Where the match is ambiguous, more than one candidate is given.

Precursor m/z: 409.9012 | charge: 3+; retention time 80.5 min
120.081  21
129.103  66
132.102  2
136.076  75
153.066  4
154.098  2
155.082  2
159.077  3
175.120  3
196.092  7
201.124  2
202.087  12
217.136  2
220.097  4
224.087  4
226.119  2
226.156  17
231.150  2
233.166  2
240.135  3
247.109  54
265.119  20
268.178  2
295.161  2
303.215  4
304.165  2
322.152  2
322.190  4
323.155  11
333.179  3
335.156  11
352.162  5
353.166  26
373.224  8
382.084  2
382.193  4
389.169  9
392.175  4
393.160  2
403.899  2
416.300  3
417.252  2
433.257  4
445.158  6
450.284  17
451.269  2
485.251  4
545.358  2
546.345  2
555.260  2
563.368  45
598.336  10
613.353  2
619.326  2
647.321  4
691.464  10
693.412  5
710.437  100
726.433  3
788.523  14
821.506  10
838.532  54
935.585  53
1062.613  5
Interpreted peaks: 322.190 y2; 450.284 y3; 563.368 y4; 710.437 y5; 838.532 y6; 935.585 y7; 1062.613 b8; 433.257 y3-NH3; 545.358 y4-H2O; 546.345 y4-NH3; 693.412 y5-NH3; 821.506 y6-NH3; 647.321 b5-H2O; 265.119 a2; 403.899 parent-H2O 3+; 226.156 int PK; 373.224 int PKF; 120.081 immonium F; 136.076 immonium Y
Sequence: EYPKFLKRF 99%
Mods: none | Molecular formula: C61H90N14O13 | Bonds covered: 7 of 8 | Source protein: Ceramide transfer protein (CERT1, Q9Y5P4) | Position in protein: 601-609 | Measured neutral mass: 1226.682 Da | Order not shown by the fragments: E1-Y2

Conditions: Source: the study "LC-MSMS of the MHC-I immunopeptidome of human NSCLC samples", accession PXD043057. In terms of species, the sample is from Homo sapiens. Sample conditions: material: lung tumor tissue; clinical group: non-small cell lung carcinoma; extract: MHC class I immunoprecipitation (W6/32), eluted peptides. Protease: none. MS instrument: orbitrap.